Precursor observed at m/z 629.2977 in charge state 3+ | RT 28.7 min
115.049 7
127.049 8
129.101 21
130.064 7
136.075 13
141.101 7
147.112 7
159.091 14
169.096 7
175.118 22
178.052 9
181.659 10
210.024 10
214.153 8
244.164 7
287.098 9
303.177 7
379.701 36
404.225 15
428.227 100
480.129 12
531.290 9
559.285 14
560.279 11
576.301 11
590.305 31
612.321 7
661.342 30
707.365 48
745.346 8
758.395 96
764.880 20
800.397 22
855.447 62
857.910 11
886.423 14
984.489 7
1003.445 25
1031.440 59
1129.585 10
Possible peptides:
#1 GGGDADTRATEPPAWTGAR - secure, 99%
Molecular formula: C78H120N26O29 | Calculated monoisotopic mass: 1884.8715 Da | Precursor mass error: -0.1 ppm | Backbone bonds with an ion: 13 of 18 | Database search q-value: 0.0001 | Protein's organism: Mus musculus | Neutral mass: 1884.871 Da | Residues whose order the peaks leave open: T7-T10, G17-A18
Labelled peaks: b2 (115.049), internal-PA-CO (141.101), W immonium (159.091), internal-PA (169.096), y1 (175.118), b4 (287.098), y3 (303.177), y7^2+ (379.701), y4 (404.225), y8^2+ (428.227), y5 (590.305), y6 (661.342), y13^2+ (707.365), y7 (758.395), y14^2+ (764.880), y15^2+ (800.397), y8 (855.447), y16^2+ (857.910), y17^2+ (886.423), y9 (984.489), a11 (1003.445), b11 (1031.440)

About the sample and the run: Sample origin: Mus musculus. Experimental condition: material: keratinocytes; genotype: Cre-inducible TurboID-MAP3K1 transgenic. Proteins were proteolysed with trypsin. Peptides were fragmented with HCD and the spectra were recorded on Orbitrap Eclipse.